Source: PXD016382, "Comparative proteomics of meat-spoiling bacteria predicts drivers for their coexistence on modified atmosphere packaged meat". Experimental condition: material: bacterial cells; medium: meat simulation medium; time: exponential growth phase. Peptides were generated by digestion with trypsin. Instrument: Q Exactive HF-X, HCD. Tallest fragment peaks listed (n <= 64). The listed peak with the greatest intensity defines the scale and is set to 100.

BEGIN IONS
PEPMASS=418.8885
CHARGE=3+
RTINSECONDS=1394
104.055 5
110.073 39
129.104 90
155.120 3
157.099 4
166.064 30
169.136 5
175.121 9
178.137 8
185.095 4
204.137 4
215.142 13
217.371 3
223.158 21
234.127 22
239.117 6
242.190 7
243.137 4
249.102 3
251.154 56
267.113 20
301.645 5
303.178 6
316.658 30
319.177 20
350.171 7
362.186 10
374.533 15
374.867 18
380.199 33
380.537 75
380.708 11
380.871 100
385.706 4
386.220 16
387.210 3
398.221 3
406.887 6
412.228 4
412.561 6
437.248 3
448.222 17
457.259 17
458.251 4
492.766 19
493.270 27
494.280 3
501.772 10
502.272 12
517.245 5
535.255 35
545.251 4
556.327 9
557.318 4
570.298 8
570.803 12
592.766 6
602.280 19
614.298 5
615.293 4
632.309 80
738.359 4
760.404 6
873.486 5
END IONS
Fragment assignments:
  104.055 immonium M
  175.121 y1+
  301.645 b6++
  350.171 b7++
  386.220 y3+
  398.221 b4+
  457.259 y4+
  556.327 y5+
  602.280 b6+
Leading candidate: RPGSM[Oxidation]GPVAPNR (0.90)
Calculated mass: 1253.6299 Da; Precursor mass error: +11.0 ppm; Intensity explained: 9%; Cleavages seen: 6 of 11; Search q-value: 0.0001
Likely co-fragmented peptide: LHELKPSEGSR [z=3] - b2+ 251.154, y3+ 319.177, b3+ 380.199, y4+ 448.222, y5+ 535.255, y6+ 632.309, y7+ 760.404, y8+ 873.486